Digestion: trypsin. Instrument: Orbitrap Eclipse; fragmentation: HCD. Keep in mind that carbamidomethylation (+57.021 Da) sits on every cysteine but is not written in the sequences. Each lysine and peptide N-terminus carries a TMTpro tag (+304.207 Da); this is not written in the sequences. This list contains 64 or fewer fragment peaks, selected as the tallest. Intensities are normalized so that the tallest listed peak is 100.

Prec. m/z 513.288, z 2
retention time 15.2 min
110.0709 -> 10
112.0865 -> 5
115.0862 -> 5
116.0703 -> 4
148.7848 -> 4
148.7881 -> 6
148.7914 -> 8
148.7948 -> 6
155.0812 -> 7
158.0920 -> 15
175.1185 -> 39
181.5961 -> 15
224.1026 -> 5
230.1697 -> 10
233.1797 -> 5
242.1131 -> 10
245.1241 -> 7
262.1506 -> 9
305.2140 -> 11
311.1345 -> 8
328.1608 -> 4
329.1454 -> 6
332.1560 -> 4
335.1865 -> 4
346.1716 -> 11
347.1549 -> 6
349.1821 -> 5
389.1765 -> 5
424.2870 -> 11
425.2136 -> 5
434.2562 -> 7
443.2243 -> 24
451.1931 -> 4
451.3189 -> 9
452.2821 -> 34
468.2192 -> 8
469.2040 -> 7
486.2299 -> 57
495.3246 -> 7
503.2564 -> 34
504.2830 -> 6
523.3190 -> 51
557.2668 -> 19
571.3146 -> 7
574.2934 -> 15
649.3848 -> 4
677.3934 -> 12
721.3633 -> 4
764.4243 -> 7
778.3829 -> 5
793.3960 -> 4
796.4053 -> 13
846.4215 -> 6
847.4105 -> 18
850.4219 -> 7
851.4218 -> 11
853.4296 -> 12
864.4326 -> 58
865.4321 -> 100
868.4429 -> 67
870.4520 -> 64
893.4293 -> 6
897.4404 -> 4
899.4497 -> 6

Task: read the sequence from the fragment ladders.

For precursor m/z 513.288 and charge 2+: neutral mass 1024.561 Da.

Reading from the C-terminal end, the y series starts at water plus a proton (19.018):
y1 175.1185: +156.1007 = R
y2 262.1506: +87.0321 = S
y3 349.1821: +87.0315 = S
y5 503.2564: +154.0743 = possibly G + P
y6 574.2934: +71.0370 = A
Last y ion to MH+: 451.28 = F with the terminal +304.21

The b ladder begins at 1.007 (a proton) and is read from the N-terminus:
b1 452.2821: +451.2748 = F with the terminal +304.21
b2 523.3190: +71.0369 = A
b4 677.3934: +154.0744 = possibly G + P
b5 764.4243: +87.0309 = S
Interval from the last b ion to the full peptide (MH+ less H2O): 243.13 = possibly R + S

From these steps alone: FA(154.0744 Da)SSR.

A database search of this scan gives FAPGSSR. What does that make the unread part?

- PG: calculated 154.074, observed 154.0744
Whole peptide: calculated 1024.563 Da, measured 1024.561.

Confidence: secure, 98%
Peaks accounted for:
112.0865 immonium R-NH3
158.0920 y1-NH3
175.1185 y1
224.1026 internal-PGS-H2O
242.1131 internal-PGS
245.1241 y2-NH3
262.1506 y2
305.2140 cleaved tag
329.1454 internal-PGSS
332.1560 y3-NH3
349.1821 y3
389.1765 y4-NH3
424.2870 a1
452.2821 b1
486.2299 y5-NH3
495.3246 a2
503.2564 y5
504.2830 p-H2O²⁺
523.3190 b2
557.2668 y6-NH3
574.2934 y6
677.3934 b4
764.4243 b5